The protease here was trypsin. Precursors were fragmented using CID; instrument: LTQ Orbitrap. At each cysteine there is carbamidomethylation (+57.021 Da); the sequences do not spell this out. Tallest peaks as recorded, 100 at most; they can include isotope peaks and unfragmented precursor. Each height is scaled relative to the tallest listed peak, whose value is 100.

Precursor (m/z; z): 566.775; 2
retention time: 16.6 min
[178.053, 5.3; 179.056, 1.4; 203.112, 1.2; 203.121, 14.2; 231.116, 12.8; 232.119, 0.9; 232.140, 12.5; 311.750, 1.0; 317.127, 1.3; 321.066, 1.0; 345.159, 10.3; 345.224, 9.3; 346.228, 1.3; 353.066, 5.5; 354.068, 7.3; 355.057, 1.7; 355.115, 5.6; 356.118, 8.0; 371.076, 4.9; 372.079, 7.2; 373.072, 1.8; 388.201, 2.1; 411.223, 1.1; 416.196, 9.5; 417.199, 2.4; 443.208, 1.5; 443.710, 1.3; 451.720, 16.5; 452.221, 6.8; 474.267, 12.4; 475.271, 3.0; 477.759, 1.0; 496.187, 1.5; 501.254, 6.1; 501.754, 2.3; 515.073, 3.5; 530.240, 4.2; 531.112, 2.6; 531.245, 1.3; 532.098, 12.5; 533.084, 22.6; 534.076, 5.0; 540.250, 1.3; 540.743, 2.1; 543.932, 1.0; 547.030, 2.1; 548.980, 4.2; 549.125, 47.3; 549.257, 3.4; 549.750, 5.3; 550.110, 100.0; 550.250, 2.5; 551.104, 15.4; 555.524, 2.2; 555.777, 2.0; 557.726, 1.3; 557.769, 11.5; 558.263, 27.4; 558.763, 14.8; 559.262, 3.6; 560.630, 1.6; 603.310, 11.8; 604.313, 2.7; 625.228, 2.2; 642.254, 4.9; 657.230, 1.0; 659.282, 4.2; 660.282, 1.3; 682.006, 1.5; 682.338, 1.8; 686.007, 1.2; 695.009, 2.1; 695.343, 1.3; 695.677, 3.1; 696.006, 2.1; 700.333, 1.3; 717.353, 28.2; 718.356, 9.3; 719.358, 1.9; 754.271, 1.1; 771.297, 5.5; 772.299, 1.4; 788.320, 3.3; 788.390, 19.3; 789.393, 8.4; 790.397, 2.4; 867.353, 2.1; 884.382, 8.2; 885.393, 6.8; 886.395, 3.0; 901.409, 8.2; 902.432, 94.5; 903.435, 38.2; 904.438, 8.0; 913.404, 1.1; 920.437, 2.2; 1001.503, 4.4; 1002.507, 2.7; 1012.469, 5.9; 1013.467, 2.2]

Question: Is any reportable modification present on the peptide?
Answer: No modification to report.

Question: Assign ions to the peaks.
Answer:
232.140 → y2 +GR
345.224 → y3 +I
474.267 → y4 +E
603.310 → y5 +E
717.353 → y6 +N
788.390 → y7 +A
902.432 → y8 +N
451.720 → y8^2
1001.503 → y9 +V
501.254 → y9^2
231.116 → b2 +MV
345.159 → b3 +N
416.196 → b4 +A
530.240 → b5 +N
659.282 → b6 +E
788.320 → b7 +E
901.409 → b8 +I
700.333 → y6-NH3
443.208 → y8-NH3^2
642.254 → b6-NH3
771.297 → b7-NH3
884.382 → b8-NH3
203.121 → a2
388.201 → a4
557.769 → p-H2O^2
558.263 → p-NH3^2
232.119 → b2 M+1
346.228 → y3 M+1
417.199 → b4 M+1
443.710 → y8-NH3^2 M+1
452.221 → y8^2 M+1
475.271 → y4 M+1
501.754 → y9^2 M+1
531.245 → b5 M+1
558.763 → p-NH3^2 M+1
559.262 → p-NH3^2 M+2
604.313 → y5 M+1
660.282 → b6 M+1
718.356 → y6 M+1
719.358 → y6 M+2
772.299 → b7-NH3 M+1
789.393 → y7 M+1
790.397 → y7 M+2
885.393 → b8-NH3 M+1
886.395 → b8-NH3 M+2
903.435 → y8 M+1
904.438 → y8 M+2
1002.507 → y9 M+1

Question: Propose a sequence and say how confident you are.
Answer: {"MVNANEEIGR": "99%"}